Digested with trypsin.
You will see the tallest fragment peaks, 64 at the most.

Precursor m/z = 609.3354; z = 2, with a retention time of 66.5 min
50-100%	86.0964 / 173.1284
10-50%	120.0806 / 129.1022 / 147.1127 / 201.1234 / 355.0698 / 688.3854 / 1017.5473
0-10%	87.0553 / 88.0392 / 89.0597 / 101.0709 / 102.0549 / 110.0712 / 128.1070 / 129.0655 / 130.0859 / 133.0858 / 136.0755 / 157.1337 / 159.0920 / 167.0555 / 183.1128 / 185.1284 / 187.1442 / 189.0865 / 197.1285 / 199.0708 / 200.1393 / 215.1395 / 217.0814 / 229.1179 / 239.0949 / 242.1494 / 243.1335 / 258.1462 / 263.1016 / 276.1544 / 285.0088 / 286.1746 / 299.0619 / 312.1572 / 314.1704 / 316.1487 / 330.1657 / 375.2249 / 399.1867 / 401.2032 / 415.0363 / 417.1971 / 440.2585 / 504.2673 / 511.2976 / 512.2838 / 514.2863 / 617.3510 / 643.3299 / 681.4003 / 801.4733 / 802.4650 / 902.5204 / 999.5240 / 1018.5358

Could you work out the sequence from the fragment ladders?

Taking the precursor at m/z 609.3354 with its charge of 2+, we get a neutral mass of 1216.656 Da.

The y series goes from the C-terminus, and its starting value is water plus a proton (19.018):
y1 147.1127: +128.0949 = K
y2 276.1544: +129.0417 = E
y3 375.2249: +99.0705 = V
y4 504.2673: +129.0424 = E
y5 617.3510: +113.0837 = L/I
y6 688.3854: +71.0344 = A
y7 801.4733: +113.0879 = L/I
y8 902.5204: +101.0471 = T
y9 1017.5473: +115.0269 = D
Mass difference, last y ion to MH+: 200.12 = a mass that would fit L/I + S, or T + V

b ladder from the N-terminus, baseline proton = 1.007:
b2 201.1234: +200.1161 = a mass that would fit L/I + S, or T + V
b3 316.1487: +115.0253 = D
b4 417.1971: +101.0484 = T

Sequence with mass gaps: {200.1161}DTLALEVEK. Read L as L or I.

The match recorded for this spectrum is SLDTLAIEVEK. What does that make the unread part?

SL accounts for the 200.1161 gap (calc. 200.116).
The whole peptide comes to 1216.655 Da, against 1216.656 measured.

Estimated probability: 99%
Fragment matches: 86.0964 = Imm-L/I, 88.0392 = Imm-D, 102.0549 = Imm-E, 129.1022 = y1-H2O+, 130.0859 = y1-NH3+, 147.1127 = y1+, 157.1337 = int LA-CO, 173.1284 = a2+, 183.1128 = b2-H2O+, 185.1284 = int LA, 187.1442 = int TL-CO, 189.0865 = int DT-CO, 197.1285 = int TL-H2O, 199.0708 = int DT-H2O, 201.1234 = b2+, 215.1395 = int TL, 217.0814 = int DT, 229.1179 = int LD, 243.1335 = int IE, 258.1462 = y2-H2O+, 276.1544 = y2+, 286.1746 = int TLA, 312.1572 = int LDT-H2O, 314.1704 = int AIE, 316.1487 = b3+, 330.1657 = int LDT, 375.2249 = y3+, 399.1867 = b4-H2O+, 401.2032 = int DTLA, 417.1971 = b4+, 504.2673 = y4+, 617.3510 = y5+, 688.3854 = y6+, 801.4733 = y7+, 902.5204 = y8+, 1017.5473 = y9+